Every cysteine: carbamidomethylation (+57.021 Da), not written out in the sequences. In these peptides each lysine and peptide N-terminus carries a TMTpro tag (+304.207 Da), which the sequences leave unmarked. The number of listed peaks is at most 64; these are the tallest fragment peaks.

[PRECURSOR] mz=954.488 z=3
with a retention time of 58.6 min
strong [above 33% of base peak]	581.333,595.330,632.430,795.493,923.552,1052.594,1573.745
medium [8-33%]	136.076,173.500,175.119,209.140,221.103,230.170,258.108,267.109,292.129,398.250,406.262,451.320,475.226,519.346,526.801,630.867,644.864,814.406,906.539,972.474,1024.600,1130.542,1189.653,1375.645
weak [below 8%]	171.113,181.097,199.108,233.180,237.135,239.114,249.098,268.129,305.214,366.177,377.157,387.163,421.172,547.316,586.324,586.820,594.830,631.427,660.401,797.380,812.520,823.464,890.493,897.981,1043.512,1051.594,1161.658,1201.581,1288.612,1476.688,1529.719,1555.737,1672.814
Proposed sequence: TLLYQEHVPTSSASAGTPLEANDR
Probability: 0.99
Other contenders: none
PTMs: only the fixed ones; Monoisotopic mass: 2860.4528 Da; Explained intensity: 76%; Precursor neutral mass: 2860.442 Da; Order not fixed by the main ion series: G16-T17, P18-E20, A21-D23
Matched peaks: 1052.594 -> b6 | 595.330 -> b7++ | 632.430 -> b3 | 1573.745 -> y16 | 795.493 -> b4 | 923.552 -> b5 | 519.346 -> b2 | 175.119 -> y1 | 136.076 -> imm. Y | 814.406 -> y7 | 475.226 -> y4 | 292.129 -> internal YQ | 972.474 -> y9 | 1130.542 -> y11 | 406.262 -> b1 | 644.864 -> b8++ | 267.109 -> internal EH | 1189.653 -> b7 | 209.140 -> internal HV-CO | 1024.600 -> a6 | 258.108 -> internal QE | 1375.645 -> y14 | 1043.512 -> y10 | 1555.737 -> y16-H2O | 1201.581 -> y12 | 305.214 -> tag ion | 1288.612 -> y13 | 797.380 -> y7-NH3 | 237.135 -> internal HV | 421.172 -> internal YQE | 181.097 -> internal PT-H2O | 1161.658 -> a7 | 239.114 -> internal EH-CO | 1672.814 -> y17 | 586.820 -> b7-NH3++ | 366.177 -> internal EHV | 249.098 -> internal EH-H2O | 171.113 -> internal PT-CO | 586.324 -> b7-H2O++ | 199.108 -> internal PT | 1476.688 -> y15 | 387.163 -> y3-NH3

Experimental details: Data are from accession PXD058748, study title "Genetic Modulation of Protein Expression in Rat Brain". Derived from Rattus norvegicus. Experimental condition: material: whole brain. Digestion protease: trypsin. Precursors were fragmented using HCD; instrument: Orbitrap Fusion.